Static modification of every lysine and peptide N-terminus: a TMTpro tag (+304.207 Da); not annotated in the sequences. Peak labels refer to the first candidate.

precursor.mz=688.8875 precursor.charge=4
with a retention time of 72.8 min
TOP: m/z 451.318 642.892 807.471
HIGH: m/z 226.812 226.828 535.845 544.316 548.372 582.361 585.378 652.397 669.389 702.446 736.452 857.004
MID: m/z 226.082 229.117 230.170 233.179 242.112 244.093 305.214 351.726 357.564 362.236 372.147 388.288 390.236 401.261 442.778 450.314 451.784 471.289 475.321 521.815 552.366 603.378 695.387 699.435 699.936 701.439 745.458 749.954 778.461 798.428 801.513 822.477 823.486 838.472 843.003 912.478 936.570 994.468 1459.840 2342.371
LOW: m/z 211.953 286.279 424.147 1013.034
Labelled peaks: 451.318 -> y1 +K; 582.361 -> y2 +M; 669.389 -> y3 +S; 798.428 -> y4 +E; 912.478 -> y5 +N; 362.236 -> b1 +G; 475.321 -> b2 +L; 535.845 -> b4 2+ +YK; 585.378 -> b5 2+ +V; 642.892 -> b6 2+ +D; 699.435 -> b7 2+ +L; 749.954 -> b8 2+ +T; 807.471 -> b9 2+ +D; 857.004 -> b10 2+ +V; 226.082 -> NE-H2O internal; 229.117 -> DL internal; 244.093 -> NE internal; 372.147 -> QNE internal; 305.214 -> cleaved tag; 699.936 -> b7 2+ 13C
Peptide call: GLYKVDLTDVQNESMK [firm, 99%]
PTMs: only the fixed ones; Elemental formula: C103[13C]21H205N23[15N]6O37S; Monoisotopic mass: 2751.5299 Da; Bond coverage: 14 of 15; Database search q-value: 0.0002; Protein match: Cyclic nucleotide-binding domain-containing protein (Bd2098, Q6MLB6); Location: 255-270; Species: Bdellovibrio bacteriovorus; Order not shown by the fragments: Y3-K4
Likely also present: GAGLVVTGTALSGEVK/3 at m/z 689.75, with 603.378 -> b4; 702.446 -> b5; 736.452 -> y4; 801.513 -> b6; 823.486 -> y5; 936.570 -> y6

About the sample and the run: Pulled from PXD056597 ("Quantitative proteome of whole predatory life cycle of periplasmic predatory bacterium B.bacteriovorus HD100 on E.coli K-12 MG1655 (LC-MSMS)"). Sample organism: Bdellovibrio bacteriovorus HD100. Sample conditions: strain: HD100 and K-12 MG1655; material: cell pellet; genotype: wild type; medium: Ca/HEPES buffer. For digestion, trypsin was used. The mass spectrometer used for acquisition was Orbitrap Fusion Lumos.